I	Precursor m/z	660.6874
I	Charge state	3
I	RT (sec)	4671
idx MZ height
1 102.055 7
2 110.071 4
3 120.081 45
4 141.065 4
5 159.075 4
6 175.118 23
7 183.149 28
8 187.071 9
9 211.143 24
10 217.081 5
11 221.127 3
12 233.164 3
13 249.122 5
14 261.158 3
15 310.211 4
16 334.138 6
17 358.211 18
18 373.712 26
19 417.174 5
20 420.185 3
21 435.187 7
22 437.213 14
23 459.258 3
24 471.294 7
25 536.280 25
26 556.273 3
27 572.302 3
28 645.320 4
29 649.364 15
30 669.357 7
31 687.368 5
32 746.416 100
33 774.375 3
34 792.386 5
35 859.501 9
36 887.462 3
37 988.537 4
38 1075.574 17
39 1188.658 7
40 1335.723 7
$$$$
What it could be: {"ADFTPIFLSEIPLVFDR": "99%"}
Modifications: none
Error: -0.0 ppm
Explained intensity: 96%
Bonds covered: 13 of 16
Observed mass: 1979.040 Da
Stretches of unproven order: A1-D2, P5-I6, F15-D16
Fragment annotation:
| m/z | ion |
|---|---|
| 102.055 | immonium E |
| 120.081 | immonium F |
| 159.075 | a2 |
| 175.118 | y1 |
| 183.149 | internal PI-28 |
| 187.071 | b2 |
| 211.143 | internal PI |
| 217.081 | internal SE |
| 221.127 | internal FT-28 |
| 233.164 | internal IF-28 |
| 249.122 | internal FT |
| 261.158 | internal IF |
| 310.211 | internal PLV |
| 334.138 | b3 |
| 358.211 | internal PIF |
| 373.712 | y6^2 |
| 417.174 | b4-18 |
| 420.185 | y3-17 |
| 435.187 | b4 |
| 437.213 | y3 |
| 459.258 | internal FTPI |
| 471.294 | internal PIFL |
| 536.280 | y4 |
| 572.302 | internal PLVFD |
| 645.320 | b6 |
| 649.364 | y5 |
| 687.368 | internal PIFLSE |
| 746.416 | y6 |
| 774.375 | b7-18 |
| 792.386 | b7 |
| 859.501 | y7 |
| 887.462 | b8-18 |
| 988.537 | y8 |
| 1075.574 | y9 |
| 1188.658 | y10 |
| 1335.723 | y11 |

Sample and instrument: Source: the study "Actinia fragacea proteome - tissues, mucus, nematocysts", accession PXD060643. Species sampled: Actinia fragacea. Conditions of this sample: material: nematocysts; extract: SDT buffer protein extract, trypsin digest. Digestion of the proteins employed trypsin. Recorded on Q Exactive HF.